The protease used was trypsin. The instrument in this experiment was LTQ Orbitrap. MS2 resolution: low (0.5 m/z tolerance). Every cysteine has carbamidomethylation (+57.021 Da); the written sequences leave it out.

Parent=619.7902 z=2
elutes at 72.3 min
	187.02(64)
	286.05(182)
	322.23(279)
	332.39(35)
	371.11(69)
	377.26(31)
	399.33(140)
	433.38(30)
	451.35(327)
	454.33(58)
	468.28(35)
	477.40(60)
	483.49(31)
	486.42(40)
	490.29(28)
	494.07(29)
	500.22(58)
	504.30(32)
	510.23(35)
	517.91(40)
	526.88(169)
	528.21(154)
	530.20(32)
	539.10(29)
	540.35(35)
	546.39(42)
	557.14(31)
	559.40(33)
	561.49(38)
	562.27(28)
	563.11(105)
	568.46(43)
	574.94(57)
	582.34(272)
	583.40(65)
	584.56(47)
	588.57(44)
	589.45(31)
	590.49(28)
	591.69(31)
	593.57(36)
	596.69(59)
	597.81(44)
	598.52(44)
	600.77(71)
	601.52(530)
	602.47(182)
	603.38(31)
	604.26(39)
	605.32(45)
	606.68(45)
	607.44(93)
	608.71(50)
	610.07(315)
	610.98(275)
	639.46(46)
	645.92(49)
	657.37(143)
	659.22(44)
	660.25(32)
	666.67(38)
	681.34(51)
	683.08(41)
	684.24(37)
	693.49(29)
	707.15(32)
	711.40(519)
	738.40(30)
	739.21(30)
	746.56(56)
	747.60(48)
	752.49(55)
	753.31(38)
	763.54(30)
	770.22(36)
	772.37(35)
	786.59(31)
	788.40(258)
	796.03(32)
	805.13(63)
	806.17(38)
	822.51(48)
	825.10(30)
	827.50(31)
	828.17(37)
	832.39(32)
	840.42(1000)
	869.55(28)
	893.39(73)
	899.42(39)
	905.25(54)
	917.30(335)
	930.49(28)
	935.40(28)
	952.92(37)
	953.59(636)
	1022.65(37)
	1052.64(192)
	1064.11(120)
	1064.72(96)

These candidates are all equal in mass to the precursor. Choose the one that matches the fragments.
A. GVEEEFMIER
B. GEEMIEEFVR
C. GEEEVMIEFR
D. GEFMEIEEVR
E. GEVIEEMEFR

Chosen: E (GEVIEEMEFR).

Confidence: very high, 99%
Labelled peaks:
m/z 187.02: b2
m/z 286.05: b3
m/z 322.23: y2
m/z 399.33: b4
m/z 451.35: y3
m/z 510.23: b5-H2O
m/z 526.88: y8++
m/z 528.21: b5
m/z 582.34: y4
m/z 583.40: y4 isotope
m/z 657.37: b6
m/z 711.40: y5
m/z 788.40: b7
m/z 840.42: y6
m/z 899.42: b8-H2O
m/z 917.30: b8
m/z 953.59: y7
m/z 1052.64: y8
m/z 1064.72: b9